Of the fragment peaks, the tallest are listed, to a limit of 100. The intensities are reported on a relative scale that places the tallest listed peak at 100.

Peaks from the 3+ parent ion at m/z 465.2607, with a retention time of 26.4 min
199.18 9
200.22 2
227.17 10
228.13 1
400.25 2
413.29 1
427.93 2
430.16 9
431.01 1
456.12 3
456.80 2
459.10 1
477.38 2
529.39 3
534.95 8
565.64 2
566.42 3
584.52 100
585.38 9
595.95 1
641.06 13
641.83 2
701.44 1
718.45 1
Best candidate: ILVDVVHDGIEGK
Assignment confidence: 99%
Modified residues: none; Calculated monoisotopic mass: 1392.7613 Da; Precursor error: -0.7 ppm; Precursor neutral mass: 1392.760 Da; Order not fixed by the main ion series: V5-K13
What each peak is:
y11^2 584.52
y12^2 641.06
b2 227.17
a2 199.18
y10^2 534.95
y9^2 477.38

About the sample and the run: The biological source of the sample is Eubacterium limosum. Anaerobic cultures harvested at OD600 0.45; cryogrinding, RIPA and urea/thiourea lysis, TCA precipitation, trypsin digestion; 2D LC (high-pH C18, 8 fractions, then low-pH C18) on Orbitrap Fusion with CID/ETD ion-trap MS2. The sample: strain: ATCC 8486; material: cells; medium: defined medium with 50 mM proline betaine; treatment: growth substrate proline betaine. Digestion of the proteins employed trypsin. These spectra were measured on Orbitrap Fusion. Fragment m/z values are accurate only to about 0.5.